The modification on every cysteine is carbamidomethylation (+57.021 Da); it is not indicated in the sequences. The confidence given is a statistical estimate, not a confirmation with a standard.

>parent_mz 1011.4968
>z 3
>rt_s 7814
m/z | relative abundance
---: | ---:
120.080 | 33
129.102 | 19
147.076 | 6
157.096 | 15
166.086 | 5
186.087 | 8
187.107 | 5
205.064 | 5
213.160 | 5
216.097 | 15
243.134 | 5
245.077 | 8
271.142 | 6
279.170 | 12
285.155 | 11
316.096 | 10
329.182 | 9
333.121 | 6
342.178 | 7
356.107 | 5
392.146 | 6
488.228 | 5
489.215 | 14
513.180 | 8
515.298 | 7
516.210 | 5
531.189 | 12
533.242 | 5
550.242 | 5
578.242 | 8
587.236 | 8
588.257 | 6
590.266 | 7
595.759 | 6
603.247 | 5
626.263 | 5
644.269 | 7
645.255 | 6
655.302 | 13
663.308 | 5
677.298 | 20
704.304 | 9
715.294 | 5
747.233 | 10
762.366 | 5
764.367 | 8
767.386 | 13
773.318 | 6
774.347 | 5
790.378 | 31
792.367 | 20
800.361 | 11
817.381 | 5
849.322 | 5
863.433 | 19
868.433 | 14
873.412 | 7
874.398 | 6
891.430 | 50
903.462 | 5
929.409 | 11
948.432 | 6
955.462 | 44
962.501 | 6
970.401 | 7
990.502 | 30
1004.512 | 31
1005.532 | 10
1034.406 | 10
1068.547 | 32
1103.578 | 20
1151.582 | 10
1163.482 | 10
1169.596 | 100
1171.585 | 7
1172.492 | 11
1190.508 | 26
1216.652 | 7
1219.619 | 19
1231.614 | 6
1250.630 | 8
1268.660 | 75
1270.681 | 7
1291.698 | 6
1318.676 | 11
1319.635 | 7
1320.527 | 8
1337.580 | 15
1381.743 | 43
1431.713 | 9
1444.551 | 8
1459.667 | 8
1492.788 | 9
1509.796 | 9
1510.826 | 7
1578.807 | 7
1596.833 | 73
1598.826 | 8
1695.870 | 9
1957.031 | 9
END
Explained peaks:
120.080  imm F
129.102  a2
157.096  b2
166.086  y1
186.087  internal QG
187.107  internal VS
205.064  internal GM[Oxidation]
213.160  internal LV
216.097  internal NT
243.134  internal LE
245.077  internal ED
279.170  y2
285.155  b3
329.182  internal NTL
333.121  internal QGM[Oxidation]
342.178  b4
392.146  internal EDF
489.215  b5
515.298  y4
603.247  b6
704.304  b7
767.386  y6
800.361  b8-NH3
817.381  b8
868.433  y7
929.409  b9-NH3
955.462  y8
1068.547  y9
1151.582  y10-H2O
1169.596  y10
1172.492  b11-H2O
1190.508  b11
1250.630  y11-H2O
1268.660  y11
1320.527  b12-NH3
1337.580  b12
1381.743  y12
1459.667  b14-CH4SO
1492.788  y13-NH3
1509.796  y13
1578.807  y14-H2O
1596.833  y14
Proposed peptide: GVQGM[Oxidation]NTLEEDFVSQLVTLSTHDHVLF, confident
PTMs: oxidation on M5 | Chemical formula: C133H206N34O45S | Explained intensity: 56% | Bond coverage: 21 of 26 | Neutral mass: 3031.469 Da | Peptide ends: one end was not made by the enzyme | Order taken from the database: G1-V2, E9-D11, H22-D23, H24-V25

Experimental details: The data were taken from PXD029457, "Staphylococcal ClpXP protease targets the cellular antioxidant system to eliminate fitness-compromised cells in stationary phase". Origin (species): Staphylococcus aureus. Digest: trypsin. Spectra were acquired on Orbitrap Fusion Lumos.